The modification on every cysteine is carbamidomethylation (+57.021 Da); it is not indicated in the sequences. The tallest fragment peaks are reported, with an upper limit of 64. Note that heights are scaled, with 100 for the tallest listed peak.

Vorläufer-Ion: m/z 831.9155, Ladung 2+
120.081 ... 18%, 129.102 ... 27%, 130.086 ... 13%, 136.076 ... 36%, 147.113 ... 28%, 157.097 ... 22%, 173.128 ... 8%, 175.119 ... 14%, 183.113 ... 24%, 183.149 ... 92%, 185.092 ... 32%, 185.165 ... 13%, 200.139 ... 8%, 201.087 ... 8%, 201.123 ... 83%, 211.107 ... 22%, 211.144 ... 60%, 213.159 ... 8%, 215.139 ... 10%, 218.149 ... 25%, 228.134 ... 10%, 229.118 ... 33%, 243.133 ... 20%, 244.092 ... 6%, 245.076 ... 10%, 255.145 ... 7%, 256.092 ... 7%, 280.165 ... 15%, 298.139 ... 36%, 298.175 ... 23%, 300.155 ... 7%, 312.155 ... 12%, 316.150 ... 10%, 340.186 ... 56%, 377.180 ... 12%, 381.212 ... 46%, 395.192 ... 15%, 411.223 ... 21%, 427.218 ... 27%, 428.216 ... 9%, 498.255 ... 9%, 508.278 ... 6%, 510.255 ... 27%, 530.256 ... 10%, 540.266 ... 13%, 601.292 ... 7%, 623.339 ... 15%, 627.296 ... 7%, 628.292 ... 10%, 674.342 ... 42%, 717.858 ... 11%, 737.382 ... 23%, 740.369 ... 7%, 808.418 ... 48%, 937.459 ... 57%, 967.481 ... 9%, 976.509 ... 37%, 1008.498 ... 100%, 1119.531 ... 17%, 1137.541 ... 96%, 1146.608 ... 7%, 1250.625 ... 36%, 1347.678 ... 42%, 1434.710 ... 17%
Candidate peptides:
#1 EVSPLEAEANLEYAK: confident
Chemical formula: C73H115N17O27 | Error: +1.0 ppm | Precursor neutral mass: 1661.816 Da
Peak annotations:
120.081 ... 18% [?], 129.102 ... 27% [y(1)-H2O], 130.086 ... 13% [y(1)-NH3], 136.076 ... 36% [immonium Y], 147.113 ... 28% [y(1)], 157.097 ... 22% [int SP-CO], 173.128 ... 8% [?], 175.119 ... 14% [?], 183.113 ... 24% [?], 183.149 ... 92% [int PL-CO], 185.092 ... 32% [int SP], 185.165 ... 13% [?], 200.139 ... 8% [y(2)-H2O], 201.087 ... 8% [int EA], 201.123 ... 83% [a(2)], 211.107 ... 22% [b(2)-H2O], 211.144 ... 60% [int PL], 213.159 ... 8% [?], 215.139 ... 10% [int LE-CO], 218.149 ... 25% [y(2)], 228.134 ... 10% [int NL], 229.118 ... 33% [b(2)], 243.133 ... 20% [int LE], 244.092 ... 6% [?], 245.076 ... 10% [?], 255.145 ... 7% [?], 256.092 ... 7% [?], 280.165 ... 15% [int SPL-H2O], 298.139 ... 36% [b(3)-H2O], 298.175 ... 23% [int SPL], 300.155 ... 7% [?], 312.155 ... 12% [?], 316.150 ... 10% [b(3)], 340.186 ... 56% [int PLE], 377.180 ... 12% [?], 381.212 ... 46% [y(3)], 395.192 ... 15% [b(4)-H2O], 411.223 ... 21% [int PLEA], 427.218 ... 27% [int SPLE], 428.216 ... 9% [int EANL], 498.255 ... 9% [?], 508.278 ... 6% [b(5)-H2O], 510.255 ... 27% [y(4)], 530.256 ... 10% [?], 540.266 ... 13% [int PLEAE], 601.292 ... 7% [?], 623.339 ... 15% [y(5)], 627.296 ... 7% [?], 628.292 ... 10% [?], 674.342 ... 42% [y(12) 2+], 717.858 ... 11% [y(13) 2+], 737.382 ... 23% [y(6)], 740.369 ... 7% [?], 808.418 ... 48% [y(7)], 937.459 ... 57% [y(8)], 967.481 ... 9% [?], 976.509 ... 37% [?], 1008.498 ... 100% [y(9)], 1119.531 ... 17% [y(10)-H2O], 1137.541 ... 96% [y(10)], 1146.608 ... 7% [?], 1250.625 ... 36% [y(11)], 1347.678 ... 42% [y(12)], 1434.710 ... 17% [y(13)]

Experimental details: Experimental condition: organism: SEM1b microbial consortium (Ruminiclostridium thermocellum, Coprothermobacter proteolyticus, Methanothermobacter thermautotrophicus and others); material: cells from culture; medium: spruce cellulose medium; time: 18 h. Peptides were generated by digestion with trypsin. Spectra were recorded on Q Exactive using HCD fragmentation.